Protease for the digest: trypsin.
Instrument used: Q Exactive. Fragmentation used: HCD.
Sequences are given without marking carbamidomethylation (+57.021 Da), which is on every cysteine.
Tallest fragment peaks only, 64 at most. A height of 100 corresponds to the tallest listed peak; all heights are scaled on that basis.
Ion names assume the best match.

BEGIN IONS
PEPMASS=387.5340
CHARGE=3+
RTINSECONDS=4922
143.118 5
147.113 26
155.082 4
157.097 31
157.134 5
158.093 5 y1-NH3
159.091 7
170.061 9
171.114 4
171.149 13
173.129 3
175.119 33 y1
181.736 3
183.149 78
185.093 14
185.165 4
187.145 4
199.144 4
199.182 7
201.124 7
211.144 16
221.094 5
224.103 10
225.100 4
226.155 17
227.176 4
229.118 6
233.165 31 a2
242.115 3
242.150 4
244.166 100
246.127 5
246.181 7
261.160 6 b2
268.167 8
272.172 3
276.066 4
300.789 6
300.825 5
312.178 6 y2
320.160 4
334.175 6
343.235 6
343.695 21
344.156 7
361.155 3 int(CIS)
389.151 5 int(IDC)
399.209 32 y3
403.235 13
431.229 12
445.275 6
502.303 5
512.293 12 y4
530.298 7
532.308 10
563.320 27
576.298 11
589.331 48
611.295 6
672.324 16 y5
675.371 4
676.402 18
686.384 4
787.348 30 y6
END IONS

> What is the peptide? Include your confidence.
* FIIDCISHR | 99%

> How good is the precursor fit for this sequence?
A theoretical m/z of 387.5342 puts the error at -0.6 ppm.

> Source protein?
Poly [ADP-ribose] polymerase (Parp14, F1LZ05), residues 200 to 208; the same sequence is also encoded elsewhere (other genes: 1).

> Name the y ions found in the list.
y1, y2, y3, y4, y5 and y6.

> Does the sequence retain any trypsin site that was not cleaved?
Count: 0.